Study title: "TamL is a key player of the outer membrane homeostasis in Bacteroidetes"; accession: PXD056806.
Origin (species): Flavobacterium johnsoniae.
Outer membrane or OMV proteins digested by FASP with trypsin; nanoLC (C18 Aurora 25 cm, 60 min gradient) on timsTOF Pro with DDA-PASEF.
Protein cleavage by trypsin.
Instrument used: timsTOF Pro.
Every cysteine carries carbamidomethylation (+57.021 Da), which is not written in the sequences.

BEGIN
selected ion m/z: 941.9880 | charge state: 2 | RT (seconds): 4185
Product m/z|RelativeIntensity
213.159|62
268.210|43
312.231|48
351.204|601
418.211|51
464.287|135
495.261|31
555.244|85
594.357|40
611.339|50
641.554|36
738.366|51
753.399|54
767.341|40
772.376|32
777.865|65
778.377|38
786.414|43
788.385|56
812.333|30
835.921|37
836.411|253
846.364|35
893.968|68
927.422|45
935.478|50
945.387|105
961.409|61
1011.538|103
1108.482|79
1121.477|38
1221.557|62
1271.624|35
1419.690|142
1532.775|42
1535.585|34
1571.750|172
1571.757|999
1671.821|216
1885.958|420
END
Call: VLVPANYDREDFIFGK (0.90)
Mods: none
Elemental formula: C88H131N21O25
Calculated mass: 1881.9625 Da
Precursor mass error: -0.6 ppm
Matched intensity: 32%
Cleavages seen: 6 of 15
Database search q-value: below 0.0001
Measured neutral mass: 1881.961 Da
Assigned peaks:
- y_3, 351.204
- y_13, 1571.750
- b_12, 1419.690
- y_4, 464.287
- y_8, 1011.538
- y_13-NH3^2, 777.865
- b_2, 213.159
- b_3, 312.231
- b_13, 1532.775
- b_6, 594.357
- y_14^2, 835.921
- y_10-H2O, 1271.624